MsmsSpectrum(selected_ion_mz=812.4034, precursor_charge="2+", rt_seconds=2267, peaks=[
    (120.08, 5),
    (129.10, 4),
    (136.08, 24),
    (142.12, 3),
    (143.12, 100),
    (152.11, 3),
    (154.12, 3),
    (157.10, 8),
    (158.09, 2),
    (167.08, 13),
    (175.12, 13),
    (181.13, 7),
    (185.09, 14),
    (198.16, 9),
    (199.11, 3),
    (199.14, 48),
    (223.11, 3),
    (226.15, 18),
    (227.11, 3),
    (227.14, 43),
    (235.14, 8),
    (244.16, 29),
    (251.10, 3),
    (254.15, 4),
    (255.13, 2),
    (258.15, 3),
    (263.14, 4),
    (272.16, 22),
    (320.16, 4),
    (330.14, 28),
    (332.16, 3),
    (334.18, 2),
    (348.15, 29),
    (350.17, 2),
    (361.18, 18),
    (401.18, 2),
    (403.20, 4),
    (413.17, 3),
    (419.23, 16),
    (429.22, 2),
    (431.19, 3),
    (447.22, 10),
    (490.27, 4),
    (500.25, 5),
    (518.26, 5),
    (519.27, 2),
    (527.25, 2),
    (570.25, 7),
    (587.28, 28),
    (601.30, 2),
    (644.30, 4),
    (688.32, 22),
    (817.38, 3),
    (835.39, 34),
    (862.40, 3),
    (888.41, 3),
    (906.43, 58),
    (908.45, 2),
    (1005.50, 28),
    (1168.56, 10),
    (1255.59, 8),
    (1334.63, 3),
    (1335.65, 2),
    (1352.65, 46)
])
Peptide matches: {"(+57.02)-ITPSYVAFTPEGER": 0.70, "something unlisted": 0.30}
Fragment ions: y1 175.12 | y3 361.18 | y5 587.28 | y6 688.32 | y7 835.39 | y8 906.43 | y9 1005.50 | y10 1168.56 | y11 1255.59 | y12 1352.65 | b2 272.16 | y1-NH3 158.09 | y5-NH3 570.25 | y7-H2O 817.38 | y8-H2O 888.41 | y12-H2O 1334.63 | b2-H2O 254.15 | a1 143.12 | a2 244.16 | internal PS-CO 157.10 | internal PS-H2O 167.08 | internal PS 185.09 | internal TP 199.11 | internal SY-CO 223.11 | internal PE 227.11 | internal YV-CO 235.14 | internal SY 251.10 | internal YV 263.14 | internal AFT 320.16 | internal PSY-H2O 330.14 | internal SYV-H2O 332.16 | internal YVA 334.18 | internal PSY 348.15 | internal SYV 350.17 | internal PEGE 413.17 | internal VAFT 419.23 | internal PSYV 447.22 | internal PSYVA 518.26 | immonium F 120.08 | immonium Y 136.08 | internal PSYVA 13C 519.27 | y12-H2O 13C 1335.65

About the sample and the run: Protease for the digest: trypsin. MS/MS fragmentation: HCD.